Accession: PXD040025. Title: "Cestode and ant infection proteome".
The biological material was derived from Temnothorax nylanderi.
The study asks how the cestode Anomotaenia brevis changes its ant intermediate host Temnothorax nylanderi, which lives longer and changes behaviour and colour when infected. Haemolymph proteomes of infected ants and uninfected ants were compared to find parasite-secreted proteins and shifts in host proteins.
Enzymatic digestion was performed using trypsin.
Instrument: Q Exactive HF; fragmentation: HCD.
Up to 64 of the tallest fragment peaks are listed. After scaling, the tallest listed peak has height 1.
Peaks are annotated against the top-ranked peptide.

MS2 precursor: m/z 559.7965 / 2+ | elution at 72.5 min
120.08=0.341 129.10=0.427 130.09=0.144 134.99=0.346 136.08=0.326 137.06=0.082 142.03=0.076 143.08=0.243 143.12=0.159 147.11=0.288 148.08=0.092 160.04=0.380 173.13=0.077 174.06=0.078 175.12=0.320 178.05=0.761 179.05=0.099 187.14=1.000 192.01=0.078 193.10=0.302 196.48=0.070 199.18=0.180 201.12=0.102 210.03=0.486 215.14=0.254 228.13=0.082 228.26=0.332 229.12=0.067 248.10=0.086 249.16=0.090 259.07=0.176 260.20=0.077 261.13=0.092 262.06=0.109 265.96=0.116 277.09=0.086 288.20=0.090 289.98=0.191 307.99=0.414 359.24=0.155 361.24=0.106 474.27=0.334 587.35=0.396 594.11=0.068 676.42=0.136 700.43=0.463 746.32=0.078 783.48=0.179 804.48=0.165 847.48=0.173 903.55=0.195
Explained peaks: 175.12 = y1 +R, 288.20 = y2 +I, 359.24 = y3 +A, 474.27 = y4 +D, 587.35 = y5 +I, 700.43 = y6 +L, 847.48 = y7 +M[Oxidation], 143.08 = b2 +AA
Call: AAEM[Oxidation]LIDAIR
Chance of being right: 99%
Modified residues: oxidation on M4 | Mass error: -1.5 ppm | Matched intensity: 19% | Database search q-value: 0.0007 | Neutral mass: 1117.578 Da | Residues whose order the peaks leave open: none